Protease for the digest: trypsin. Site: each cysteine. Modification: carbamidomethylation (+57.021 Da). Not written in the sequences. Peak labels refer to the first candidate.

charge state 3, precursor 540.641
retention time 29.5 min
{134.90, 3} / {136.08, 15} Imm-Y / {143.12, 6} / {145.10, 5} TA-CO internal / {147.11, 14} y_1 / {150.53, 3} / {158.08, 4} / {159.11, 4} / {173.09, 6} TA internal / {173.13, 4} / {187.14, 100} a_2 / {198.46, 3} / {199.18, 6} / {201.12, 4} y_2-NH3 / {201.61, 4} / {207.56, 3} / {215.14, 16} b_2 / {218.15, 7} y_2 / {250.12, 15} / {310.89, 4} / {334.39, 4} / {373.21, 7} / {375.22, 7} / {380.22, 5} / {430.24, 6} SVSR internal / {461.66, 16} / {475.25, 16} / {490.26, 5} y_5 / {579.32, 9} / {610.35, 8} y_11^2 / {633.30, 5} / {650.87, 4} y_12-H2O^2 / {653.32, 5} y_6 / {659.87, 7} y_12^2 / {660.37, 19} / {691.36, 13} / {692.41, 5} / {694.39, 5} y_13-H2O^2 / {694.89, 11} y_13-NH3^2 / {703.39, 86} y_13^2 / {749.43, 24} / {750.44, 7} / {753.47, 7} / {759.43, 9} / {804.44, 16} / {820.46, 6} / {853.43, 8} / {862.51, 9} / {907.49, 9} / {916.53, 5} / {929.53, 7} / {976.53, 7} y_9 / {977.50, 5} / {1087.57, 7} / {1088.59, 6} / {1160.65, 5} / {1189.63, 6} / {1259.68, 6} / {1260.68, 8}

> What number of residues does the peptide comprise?
Residue count: 15.

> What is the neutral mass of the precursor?
M = (m/z − 1.00728) × 3 = 1618.901 Da.

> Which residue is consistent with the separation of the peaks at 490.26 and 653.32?
Peak-to-peak difference 163.06; matches tyrosine (Y), residue mass 163.06.

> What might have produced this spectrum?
{"TLSVSRPIIYGNTAK": "99%"}

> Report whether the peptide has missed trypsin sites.
Zero missed sites.

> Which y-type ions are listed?
y1, y2, y5, y6, y9, y11, y12 and y13.